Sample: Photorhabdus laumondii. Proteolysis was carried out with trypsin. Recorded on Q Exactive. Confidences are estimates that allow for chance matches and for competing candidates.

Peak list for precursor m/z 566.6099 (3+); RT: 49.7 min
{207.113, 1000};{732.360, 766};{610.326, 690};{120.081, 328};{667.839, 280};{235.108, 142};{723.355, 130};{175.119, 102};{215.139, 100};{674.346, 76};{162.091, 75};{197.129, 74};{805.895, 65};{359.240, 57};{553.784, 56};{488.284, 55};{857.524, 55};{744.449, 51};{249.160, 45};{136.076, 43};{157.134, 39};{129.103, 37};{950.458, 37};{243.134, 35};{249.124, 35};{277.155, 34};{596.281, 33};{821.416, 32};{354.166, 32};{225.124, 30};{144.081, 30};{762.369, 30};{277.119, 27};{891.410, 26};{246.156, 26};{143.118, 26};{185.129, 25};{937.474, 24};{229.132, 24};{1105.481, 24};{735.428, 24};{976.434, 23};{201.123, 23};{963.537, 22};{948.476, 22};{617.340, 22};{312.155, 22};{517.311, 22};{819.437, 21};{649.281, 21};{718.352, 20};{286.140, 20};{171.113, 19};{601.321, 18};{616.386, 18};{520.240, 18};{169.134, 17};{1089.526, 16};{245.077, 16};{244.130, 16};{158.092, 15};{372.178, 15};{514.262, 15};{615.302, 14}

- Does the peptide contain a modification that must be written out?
  None to report.

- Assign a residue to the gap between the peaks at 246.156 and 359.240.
  Measured gap 113.084 versus residue mass 113.084: a match to leucine or isoleucine (L/I).

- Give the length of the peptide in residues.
  It has 14 residues.

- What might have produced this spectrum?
  SFEDIREFGEEIAR
Confidence: high

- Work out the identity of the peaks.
  y1 175.12
y2 246.16
y3 359.24
y4 488.28
y6 674.35
y7 821.42
y8 950.46
y9^2 553.78
y10^2 610.33
y11^2 667.84
y12^2 732.36
y13^2 805.90
b2 235.11
y1-NH3 158.09
y2-NH3 229.13
y9-NH3 1089.53
y10-H2O^2 601.32
y12-H2O^2 723.36
a2 207.11
internal-IA-CO 157.13
internal-IA 185.13
internal-EI-CO 215.14
internal-EI-H2O 225.12
internal-EI 243.13
internal-ED 245.08
internal-FE-CO 249.12
internal-FE 277.12
internal-EEI-H2O 354.17
internal-EEI 372.18
internal-EDIR 514.26
F immonium 120.08

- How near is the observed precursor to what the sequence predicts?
  The calculated m/z equals 566.6092; accordingly, the error equals +1.3 ppm.